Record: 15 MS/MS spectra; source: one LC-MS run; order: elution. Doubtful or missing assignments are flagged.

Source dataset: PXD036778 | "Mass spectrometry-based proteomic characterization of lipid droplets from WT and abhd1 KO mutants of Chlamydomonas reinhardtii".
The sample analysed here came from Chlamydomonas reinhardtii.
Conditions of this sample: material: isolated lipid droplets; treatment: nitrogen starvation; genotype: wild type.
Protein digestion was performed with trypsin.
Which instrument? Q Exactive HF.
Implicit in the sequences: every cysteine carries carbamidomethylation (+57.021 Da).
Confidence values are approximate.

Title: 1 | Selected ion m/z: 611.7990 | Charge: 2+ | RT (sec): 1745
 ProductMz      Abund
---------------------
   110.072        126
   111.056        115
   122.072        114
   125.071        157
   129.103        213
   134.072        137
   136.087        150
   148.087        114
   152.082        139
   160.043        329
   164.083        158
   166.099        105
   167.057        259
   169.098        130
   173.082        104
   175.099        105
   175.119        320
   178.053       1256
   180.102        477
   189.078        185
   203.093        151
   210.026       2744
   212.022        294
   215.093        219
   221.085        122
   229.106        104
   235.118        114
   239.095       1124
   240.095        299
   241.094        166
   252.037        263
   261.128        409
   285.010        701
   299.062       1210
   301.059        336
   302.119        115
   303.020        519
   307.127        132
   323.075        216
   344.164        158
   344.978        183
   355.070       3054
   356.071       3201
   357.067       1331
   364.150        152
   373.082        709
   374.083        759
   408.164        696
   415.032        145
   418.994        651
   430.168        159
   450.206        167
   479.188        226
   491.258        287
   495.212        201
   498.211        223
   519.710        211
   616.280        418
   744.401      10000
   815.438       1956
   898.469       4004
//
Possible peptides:
#1 LM[Oxidation]M[Oxidation]APGVSASAR	90%
Modifications: oxidation on M2 and oxidation on M3
Protein's organism: Chlamydomonas reinhardtii
Identified fragments: y1 (175.119); y5 (491.258); y8 (744.401); y9 (815.438); b2 (261.128); b3 (408.164); b3-CH4SO (344.164)

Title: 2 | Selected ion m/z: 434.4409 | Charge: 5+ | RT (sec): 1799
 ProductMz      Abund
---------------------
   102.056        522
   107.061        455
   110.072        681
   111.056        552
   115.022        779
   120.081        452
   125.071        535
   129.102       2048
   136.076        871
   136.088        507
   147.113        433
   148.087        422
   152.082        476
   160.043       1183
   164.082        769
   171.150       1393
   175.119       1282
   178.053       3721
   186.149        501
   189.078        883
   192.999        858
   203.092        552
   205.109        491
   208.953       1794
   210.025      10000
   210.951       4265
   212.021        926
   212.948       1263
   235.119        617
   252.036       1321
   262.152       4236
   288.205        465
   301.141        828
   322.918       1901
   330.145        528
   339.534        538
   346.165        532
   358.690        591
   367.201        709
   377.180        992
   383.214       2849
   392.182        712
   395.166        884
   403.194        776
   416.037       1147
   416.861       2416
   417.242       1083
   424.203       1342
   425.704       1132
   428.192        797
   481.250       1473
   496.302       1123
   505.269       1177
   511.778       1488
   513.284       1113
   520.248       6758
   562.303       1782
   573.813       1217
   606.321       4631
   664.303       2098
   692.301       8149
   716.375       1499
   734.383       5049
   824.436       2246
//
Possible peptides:
#1 VVDGLARPVDGKGAVQTKDSR	90%
Modifications: none
Protein's organism: Chlamydomonas reinhardtii
Identified fragments: y1 (175.119); y2 (262.152); y3 (377.180); y4 (505.269); y5 (606.321); y6 (734.383); y9(2+) (481.250); y11(2+) (573.813); y16(3+) (562.303); b10(2+) (511.778); y6-H2O (716.375); y6-H2O(2+) (358.690); a2 (171.150)

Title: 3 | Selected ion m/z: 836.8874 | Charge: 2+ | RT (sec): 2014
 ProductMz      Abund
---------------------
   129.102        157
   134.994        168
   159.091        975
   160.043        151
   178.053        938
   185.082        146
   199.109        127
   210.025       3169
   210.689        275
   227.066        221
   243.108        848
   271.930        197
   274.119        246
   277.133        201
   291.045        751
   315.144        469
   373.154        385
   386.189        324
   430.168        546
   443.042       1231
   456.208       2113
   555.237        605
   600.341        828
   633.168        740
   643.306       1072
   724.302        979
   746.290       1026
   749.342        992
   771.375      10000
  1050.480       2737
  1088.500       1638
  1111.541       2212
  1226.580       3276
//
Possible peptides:
#1 KAGGGNTGQPTAADWQN	90%
Modifications: none
Protein's organism: Chlamydomonas reinhardtii
Identified fragments: b8 (643.306); b9 (771.375); b9(2+) (386.189); b13 (1111.541); b14 (1226.580); y2-H2O (243.108); y3-NH3 (430.168); internal PT (199.109); internal WQ (315.144); internal PTAAD (456.208); Imm-W (159.091)

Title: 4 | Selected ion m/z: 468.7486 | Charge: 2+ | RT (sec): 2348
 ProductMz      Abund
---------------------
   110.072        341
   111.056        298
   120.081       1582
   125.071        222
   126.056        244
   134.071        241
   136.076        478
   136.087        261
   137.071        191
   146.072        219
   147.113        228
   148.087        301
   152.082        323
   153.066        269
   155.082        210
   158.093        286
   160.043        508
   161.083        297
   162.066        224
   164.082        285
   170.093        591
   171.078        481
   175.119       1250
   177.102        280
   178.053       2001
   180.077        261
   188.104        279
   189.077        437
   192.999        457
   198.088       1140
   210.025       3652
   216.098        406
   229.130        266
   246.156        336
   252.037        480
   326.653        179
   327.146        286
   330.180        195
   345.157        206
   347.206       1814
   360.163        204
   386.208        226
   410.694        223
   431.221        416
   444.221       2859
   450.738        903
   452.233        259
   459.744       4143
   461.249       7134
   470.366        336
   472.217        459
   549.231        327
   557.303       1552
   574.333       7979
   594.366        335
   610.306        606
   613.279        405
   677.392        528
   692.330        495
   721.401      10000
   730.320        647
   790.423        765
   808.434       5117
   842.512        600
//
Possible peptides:
#1 QSFLNTAR	99%
Modifications: none
Protein's organism: Chlamydomonas reinhardtii
Identified fragments: y1 (175.119); y2 (246.156); y3 (347.206); y4 (461.249); y5 (574.333); y6 (721.401); y7 (808.434); b2 (216.098); y1-NH3 (158.093); y2-NH3 (229.130); y3-NH3 (330.180); y4-NH3 (444.221); y5-NH3 (557.303); y7-H2O (790.423); b2-H2O (198.088); b3-H2O (345.157); a2 (188.104); precursor-H2O(2+) (459.744); Imm-F (120.081)

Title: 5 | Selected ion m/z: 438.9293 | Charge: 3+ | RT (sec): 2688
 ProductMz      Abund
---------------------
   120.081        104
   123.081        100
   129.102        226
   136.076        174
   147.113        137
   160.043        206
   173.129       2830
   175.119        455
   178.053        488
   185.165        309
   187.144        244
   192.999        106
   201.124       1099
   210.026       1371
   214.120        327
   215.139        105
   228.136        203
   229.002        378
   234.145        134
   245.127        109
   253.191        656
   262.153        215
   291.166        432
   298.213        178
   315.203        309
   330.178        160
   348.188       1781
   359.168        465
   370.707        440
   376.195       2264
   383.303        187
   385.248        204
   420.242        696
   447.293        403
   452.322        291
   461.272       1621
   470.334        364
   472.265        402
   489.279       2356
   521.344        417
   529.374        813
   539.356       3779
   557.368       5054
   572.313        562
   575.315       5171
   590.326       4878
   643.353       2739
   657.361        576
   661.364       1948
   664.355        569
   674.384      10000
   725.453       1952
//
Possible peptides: unidentified

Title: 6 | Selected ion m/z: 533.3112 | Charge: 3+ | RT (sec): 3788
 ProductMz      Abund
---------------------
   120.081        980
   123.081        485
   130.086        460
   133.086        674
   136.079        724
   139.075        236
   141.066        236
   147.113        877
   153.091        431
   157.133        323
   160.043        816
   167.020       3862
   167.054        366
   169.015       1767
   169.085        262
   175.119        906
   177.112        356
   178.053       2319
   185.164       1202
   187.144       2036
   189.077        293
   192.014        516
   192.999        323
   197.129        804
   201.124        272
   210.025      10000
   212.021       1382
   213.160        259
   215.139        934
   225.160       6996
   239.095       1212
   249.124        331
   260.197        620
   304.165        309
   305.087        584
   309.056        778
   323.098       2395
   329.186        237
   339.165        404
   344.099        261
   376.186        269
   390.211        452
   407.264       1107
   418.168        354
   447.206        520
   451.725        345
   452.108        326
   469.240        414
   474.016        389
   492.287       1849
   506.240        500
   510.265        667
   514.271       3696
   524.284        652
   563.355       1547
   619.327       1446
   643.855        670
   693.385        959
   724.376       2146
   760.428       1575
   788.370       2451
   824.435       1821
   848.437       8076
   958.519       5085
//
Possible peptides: none found

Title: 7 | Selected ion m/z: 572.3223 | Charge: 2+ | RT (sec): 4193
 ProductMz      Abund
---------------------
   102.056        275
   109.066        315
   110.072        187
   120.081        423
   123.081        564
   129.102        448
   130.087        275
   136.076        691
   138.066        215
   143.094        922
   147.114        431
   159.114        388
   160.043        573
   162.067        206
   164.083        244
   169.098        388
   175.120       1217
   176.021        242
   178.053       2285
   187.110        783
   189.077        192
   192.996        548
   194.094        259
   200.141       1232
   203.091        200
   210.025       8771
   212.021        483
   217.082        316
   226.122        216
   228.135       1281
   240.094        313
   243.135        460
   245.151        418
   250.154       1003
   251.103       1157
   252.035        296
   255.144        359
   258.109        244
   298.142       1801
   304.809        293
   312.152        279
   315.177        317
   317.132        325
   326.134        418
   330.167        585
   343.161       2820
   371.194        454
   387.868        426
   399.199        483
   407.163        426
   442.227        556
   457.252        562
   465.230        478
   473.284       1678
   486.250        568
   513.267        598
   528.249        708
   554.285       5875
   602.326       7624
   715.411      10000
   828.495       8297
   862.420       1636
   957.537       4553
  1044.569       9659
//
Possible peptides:
#1 VSELLEQVAR	99%
Modifications: none
Protein's organism: Chlamydomonas reinhardtii
Identified fragments: y1 (175.120); y4 (473.284); y5 (602.326); y6 (715.411); y7 (828.495); y8 (957.537); y9 (1044.569); b2 (187.110); b2-H2O (169.098); b3-H2O (298.142); a2 (159.114); internal QV-CO (200.141); internal SE (217.082); internal QV (228.135); internal EL (243.135); internal EQ (258.109); internal SEL (330.167); internal LEQ (371.194); Imm-E (102.056)

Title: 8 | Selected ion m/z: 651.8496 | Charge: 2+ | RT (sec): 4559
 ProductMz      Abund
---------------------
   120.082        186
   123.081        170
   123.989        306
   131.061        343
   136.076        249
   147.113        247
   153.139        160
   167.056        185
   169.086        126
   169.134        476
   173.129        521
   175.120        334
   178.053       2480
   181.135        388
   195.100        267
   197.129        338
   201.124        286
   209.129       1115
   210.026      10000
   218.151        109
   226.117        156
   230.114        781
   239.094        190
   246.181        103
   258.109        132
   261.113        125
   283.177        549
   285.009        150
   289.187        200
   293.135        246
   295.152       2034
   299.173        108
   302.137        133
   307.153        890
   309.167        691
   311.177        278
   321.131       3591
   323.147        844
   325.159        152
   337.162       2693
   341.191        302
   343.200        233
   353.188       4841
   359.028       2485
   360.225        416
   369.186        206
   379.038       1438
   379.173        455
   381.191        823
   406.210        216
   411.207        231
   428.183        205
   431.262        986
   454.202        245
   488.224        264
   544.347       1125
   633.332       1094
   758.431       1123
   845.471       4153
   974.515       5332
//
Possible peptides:
#1 GATVESDVLANVK	99%
Modifications: none
Protein's organism: Chlamydomonas reinhardtii
Identified fragments: y1 (147.113); y2 (246.181); y3 (360.225); y4 (431.262); y5 (544.347); y8 (845.471); y9 (974.515); b3 (230.114); y3-NH3 (343.200); b4-H2O (311.177); internal LAN (299.173); internal SDV (302.137)

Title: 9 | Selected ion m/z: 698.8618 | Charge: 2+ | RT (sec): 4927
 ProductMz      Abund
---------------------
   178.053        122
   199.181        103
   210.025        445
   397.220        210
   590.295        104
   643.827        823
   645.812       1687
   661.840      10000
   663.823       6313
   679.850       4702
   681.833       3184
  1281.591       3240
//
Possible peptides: no peptide assigned

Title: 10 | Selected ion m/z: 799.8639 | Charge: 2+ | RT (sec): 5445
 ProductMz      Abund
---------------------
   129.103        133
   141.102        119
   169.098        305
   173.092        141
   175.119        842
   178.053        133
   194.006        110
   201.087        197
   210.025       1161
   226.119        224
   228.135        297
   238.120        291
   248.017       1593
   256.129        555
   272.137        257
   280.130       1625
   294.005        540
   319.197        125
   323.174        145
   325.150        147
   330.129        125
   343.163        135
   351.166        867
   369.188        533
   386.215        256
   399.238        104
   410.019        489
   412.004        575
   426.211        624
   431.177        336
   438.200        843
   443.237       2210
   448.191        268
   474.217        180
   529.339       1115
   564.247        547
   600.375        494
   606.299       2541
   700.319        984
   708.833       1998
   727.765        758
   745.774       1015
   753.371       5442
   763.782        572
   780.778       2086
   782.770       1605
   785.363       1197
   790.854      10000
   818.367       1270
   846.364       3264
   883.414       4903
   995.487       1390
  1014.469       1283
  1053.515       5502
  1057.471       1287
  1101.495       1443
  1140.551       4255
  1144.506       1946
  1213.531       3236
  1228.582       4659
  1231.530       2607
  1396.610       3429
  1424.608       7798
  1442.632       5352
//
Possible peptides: not identified

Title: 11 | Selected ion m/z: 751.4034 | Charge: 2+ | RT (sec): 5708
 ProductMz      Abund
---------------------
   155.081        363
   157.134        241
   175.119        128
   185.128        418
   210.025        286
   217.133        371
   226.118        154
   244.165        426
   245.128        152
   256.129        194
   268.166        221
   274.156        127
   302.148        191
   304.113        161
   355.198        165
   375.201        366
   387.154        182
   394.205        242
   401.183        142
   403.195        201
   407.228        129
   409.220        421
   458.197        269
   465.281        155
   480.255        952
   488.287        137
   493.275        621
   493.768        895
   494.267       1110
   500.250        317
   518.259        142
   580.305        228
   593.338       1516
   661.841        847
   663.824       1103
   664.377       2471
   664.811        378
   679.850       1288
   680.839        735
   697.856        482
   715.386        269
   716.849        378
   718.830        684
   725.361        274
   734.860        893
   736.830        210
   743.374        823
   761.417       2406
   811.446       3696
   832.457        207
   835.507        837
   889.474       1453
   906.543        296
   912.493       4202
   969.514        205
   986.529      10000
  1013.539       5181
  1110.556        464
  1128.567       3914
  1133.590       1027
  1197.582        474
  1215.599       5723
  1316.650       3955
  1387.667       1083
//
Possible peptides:
#1 ITGPFPGAPAVSYPK	99%
Modifications: none
Protein's organism: Chlamydomonas reinhardtii
Identified fragments: y2 (244.165); y3 (407.228); y7 (761.417); y8 (832.457); y9 (889.474); y10 (986.529); y10(2+) (493.768); y11 (1133.590); y10-NH3 (969.514); internal PGA (226.118); internal TGP (256.129); internal PAV (268.166); internal GPF (302.148); internal PAVS (355.198); internal PGAPA (394.205); internal TGPF (403.195); internal PGAPAV (493.275); internal PAVSY (518.259); y10(2+)+i (494.267)
Another precursor seems to contribute: LATSDTTFALAYAR/2 at m/z 750.89, with y1 (175.119); b2 (185.128); y3 (409.220); y4 (480.255); y5 (593.338); y6 (664.377); y7 (811.446); y8 (912.493); y9 (1013.539); y10 (1128.567); y11 (1215.599); y12 (1316.650)

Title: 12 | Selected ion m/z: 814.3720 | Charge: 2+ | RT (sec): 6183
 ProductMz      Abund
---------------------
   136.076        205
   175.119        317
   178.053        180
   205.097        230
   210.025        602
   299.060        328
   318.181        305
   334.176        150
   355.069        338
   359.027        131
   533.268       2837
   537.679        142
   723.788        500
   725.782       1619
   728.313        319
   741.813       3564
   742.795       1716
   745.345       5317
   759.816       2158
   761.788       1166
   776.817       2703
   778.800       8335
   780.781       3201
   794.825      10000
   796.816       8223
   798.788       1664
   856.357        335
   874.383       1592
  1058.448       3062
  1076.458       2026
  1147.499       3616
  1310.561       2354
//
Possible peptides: no confident match

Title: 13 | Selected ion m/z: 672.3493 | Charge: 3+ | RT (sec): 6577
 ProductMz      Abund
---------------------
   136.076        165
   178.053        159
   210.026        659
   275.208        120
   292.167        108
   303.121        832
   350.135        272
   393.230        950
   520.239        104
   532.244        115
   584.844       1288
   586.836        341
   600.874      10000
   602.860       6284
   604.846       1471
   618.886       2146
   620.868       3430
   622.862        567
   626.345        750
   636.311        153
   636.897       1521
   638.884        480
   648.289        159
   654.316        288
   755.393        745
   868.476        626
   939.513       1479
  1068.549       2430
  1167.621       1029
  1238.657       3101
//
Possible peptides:
#1 LSQGEYVAVEALESTYKK	90%
Modifications: none
Protein's organism: Chlamydomonas reinhardtii
Identified fragments: y2 (275.208); y5 (626.345); y6 (755.393); y7 (868.476); y8 (939.513); y9 (1068.549); y10 (1167.621); y11 (1238.657); internal GEY (350.135); Imm-Y (136.076)

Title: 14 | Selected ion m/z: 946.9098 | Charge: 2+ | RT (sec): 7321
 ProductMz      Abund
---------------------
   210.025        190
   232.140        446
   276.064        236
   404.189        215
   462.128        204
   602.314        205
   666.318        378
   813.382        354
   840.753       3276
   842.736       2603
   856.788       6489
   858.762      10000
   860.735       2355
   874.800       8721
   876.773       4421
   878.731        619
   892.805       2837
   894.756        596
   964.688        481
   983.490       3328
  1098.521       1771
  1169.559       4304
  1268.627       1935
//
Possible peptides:
#1 DCEGYVADGLFYVGDGR	99%
Modifications: only the fixed ones
Identified fragments: y2 (232.140); y4 (404.189); y6 (666.318); y7 (813.382); y9 (983.490); y10 (1098.521); y11 (1169.559); y12 (1268.627); b2 (276.064); b4 (462.128)

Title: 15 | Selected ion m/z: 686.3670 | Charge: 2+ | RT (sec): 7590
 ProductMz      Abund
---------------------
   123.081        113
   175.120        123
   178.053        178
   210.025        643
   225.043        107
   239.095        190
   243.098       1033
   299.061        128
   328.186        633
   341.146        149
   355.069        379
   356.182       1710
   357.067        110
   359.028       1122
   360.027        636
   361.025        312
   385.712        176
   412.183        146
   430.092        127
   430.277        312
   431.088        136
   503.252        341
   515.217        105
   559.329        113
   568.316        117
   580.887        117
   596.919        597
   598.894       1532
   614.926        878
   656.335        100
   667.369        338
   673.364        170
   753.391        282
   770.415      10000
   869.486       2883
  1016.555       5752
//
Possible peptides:
#1 [Acetyl]-AEIFVPNEAALR	99%
Modifications: acetylation on the N-terminus
Protein's organism: Chlamydomonas reinhardtii
Identified fragments: y1 (175.120); y4 (430.277); y6 (673.364); y7 (770.415); y7(2+) (385.712); y8 (869.486); y9 (1016.555); b2 (243.098); b3 (356.182); b4 (503.252); y6-NH3 (656.335); y7-NH3 (753.391); a3 (328.186); internal PNE (341.146); internal PNEA (412.183)